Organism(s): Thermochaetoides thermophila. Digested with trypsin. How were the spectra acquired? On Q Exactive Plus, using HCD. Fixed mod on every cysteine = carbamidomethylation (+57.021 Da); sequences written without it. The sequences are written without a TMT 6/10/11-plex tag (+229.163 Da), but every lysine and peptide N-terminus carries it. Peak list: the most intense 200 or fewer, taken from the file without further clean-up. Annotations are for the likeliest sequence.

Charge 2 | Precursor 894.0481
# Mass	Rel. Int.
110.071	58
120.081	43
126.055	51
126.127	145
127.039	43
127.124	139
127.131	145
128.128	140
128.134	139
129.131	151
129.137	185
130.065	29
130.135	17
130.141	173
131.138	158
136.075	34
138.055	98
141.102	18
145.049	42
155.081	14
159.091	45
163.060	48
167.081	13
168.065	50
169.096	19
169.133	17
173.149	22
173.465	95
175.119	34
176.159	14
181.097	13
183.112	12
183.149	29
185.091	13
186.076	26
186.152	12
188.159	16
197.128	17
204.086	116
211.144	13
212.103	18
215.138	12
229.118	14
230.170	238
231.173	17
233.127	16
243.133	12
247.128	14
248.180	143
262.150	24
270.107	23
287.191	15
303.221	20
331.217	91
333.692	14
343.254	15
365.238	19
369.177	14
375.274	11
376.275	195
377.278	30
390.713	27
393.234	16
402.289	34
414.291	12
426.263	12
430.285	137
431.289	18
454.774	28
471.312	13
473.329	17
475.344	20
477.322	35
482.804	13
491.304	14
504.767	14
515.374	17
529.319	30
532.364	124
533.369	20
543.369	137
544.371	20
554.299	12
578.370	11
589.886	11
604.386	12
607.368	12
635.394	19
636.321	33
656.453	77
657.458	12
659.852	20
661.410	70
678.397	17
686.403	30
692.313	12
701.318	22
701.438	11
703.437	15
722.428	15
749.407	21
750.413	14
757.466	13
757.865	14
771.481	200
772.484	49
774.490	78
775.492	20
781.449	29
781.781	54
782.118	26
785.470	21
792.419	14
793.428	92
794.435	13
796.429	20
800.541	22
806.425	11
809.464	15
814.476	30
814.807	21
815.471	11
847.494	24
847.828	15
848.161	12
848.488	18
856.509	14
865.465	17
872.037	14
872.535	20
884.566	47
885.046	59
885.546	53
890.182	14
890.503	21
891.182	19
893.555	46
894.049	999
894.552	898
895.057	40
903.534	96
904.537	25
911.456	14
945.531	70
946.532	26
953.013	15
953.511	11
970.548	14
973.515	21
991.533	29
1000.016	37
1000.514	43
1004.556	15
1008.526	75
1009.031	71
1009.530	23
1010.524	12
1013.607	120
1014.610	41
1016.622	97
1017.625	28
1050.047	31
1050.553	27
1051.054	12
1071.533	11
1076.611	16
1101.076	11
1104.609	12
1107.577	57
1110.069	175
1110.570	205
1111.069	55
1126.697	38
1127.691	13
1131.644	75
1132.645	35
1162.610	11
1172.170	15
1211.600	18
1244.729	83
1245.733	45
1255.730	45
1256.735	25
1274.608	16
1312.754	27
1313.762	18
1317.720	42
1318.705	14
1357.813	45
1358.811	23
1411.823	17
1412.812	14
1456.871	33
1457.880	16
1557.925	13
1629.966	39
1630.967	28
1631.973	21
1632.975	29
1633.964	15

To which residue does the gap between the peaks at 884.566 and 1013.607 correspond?
Taking the difference yields 129.041, in agreement with glutamate (E), residue mass 129.043.

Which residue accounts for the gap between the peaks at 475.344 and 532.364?
Delta = 57.020; match: glycine (G) (residue mass 57.021).

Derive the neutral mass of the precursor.
Take the m/z, subtract 1.00728, multiply what remains by 2, and you get 1786.082 Da.

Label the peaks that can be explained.
y1 +K = 376.275, y2 +V = 475.344, y3 +G = 532.364, y4 +E = 661.410, y5 +I = 774.490, y6 +E = 903.534, y7 +I = 1016.622, y8 +D = 1131.644, y9 +L = 1244.729, y10 +I = 1357.813, y11 +V = 1456.871, b1 +T = 331.217, b2 +V = 430.285, b3 +I = 543.369, b4 +L = 656.453, b5 +D = 771.481, b6 +I = 884.566, b7 +E = 1013.607, b8 +I = 1126.697, b9 +E = 1255.730, b10 +G = 1312.754, b11 +V = 1411.823, y5-NH3 = 757.466, a1 = 303.221, a2 = 402.289, a3 = 515.374, precursor-H2O++ = 885.046, precursor++ = 894.049, int. IE-CO = 215.138, int. LD = 229.118, int. IE = 243.133, whole tag = 230.170, tag reporter = 126.127, tag reporter = 127.124, tag reporter = 127.131, tag reporter = 128.128, tag reporter = 128.134, tag reporter = 129.131, tag reporter = 129.137, tag reporter = 130.135, tag reporter = 130.141, tag reporter = 131.138, whole tag M+1 = 231.173, y1 M+1 = 377.278, b2 M+1 = 431.289, y3 M+1 = 533.369, b3 M+1 = 544.371, b4 M+1 = 657.458, b5 M+1 = 772.484, y5 M+1 = 775.492, precursor-H2O++ M+1 = 885.546, precursor++ M+1 = 894.552, precursor++ M+2 = 895.057, y6 M+1 = 904.537, b7 M+1 = 1014.610, y7 M+1 = 1017.625, b8 M+1 = 1127.691, y8 M+1 = 1132.645, y9 M+1 = 1245.733, b9 M+1 = 1256.735, b10 M+1 = 1313.762, y10 M+1 = 1358.811, y11 M+1 = 1457.880

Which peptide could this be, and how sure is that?
#1 TVILDIEIEGVK (near certain, 99%)